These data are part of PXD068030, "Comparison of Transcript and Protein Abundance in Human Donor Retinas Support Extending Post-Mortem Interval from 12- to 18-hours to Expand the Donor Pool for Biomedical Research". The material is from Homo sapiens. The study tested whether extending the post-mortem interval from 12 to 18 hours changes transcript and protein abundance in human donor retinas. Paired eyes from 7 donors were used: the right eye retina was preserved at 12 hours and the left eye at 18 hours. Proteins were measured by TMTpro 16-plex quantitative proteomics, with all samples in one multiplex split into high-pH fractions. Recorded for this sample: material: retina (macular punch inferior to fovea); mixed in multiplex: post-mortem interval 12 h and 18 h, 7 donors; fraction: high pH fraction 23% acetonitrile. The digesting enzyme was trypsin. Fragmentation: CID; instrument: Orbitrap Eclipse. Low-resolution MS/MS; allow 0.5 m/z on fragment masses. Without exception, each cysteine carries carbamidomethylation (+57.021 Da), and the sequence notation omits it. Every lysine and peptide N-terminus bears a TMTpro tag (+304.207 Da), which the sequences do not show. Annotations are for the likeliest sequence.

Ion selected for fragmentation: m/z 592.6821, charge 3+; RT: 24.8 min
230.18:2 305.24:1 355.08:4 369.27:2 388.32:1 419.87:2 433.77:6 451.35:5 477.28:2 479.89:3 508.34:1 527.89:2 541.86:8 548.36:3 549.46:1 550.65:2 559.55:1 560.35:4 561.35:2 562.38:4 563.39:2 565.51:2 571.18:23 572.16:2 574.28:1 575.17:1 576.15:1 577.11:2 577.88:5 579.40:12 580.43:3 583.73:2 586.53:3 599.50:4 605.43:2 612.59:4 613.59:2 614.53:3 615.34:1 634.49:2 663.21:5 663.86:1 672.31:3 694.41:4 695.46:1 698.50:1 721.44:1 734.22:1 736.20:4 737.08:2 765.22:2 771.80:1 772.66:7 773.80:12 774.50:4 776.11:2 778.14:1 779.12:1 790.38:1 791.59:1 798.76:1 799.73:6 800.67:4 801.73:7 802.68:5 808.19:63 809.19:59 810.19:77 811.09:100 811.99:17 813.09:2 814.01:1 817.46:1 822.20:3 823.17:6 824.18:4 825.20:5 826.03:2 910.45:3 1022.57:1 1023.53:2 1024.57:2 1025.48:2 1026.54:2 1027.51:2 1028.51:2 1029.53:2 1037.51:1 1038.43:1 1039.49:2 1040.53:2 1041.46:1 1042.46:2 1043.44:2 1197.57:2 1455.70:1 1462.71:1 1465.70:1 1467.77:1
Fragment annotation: 451.35 -> y1 +K; 579.40 -> y2 +Q; 694.41 -> y3 +D; 910.45 -> y5 +SE; 1039.49 -> y6 +E; 369.27 -> b1^2 +K; 433.77 -> b2^2 +E; 541.86 -> b4^2 +SE; 599.50 -> b5^2 +D; 562.38 -> y2-NH3; 563.39 -> y2-NH3 isotope; 580.43 -> y2 isotope; 695.46 -> y3 isotope; 1040.53 -> y6 isotope
Match: KESEDQK (prob. 0.90)
Calculated monoisotopic mass: 1775.0247 Da | Error: -0.1 ppm | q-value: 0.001 | Observed mass: 1775.024 Da | Residues the ladder does not order: S3-E4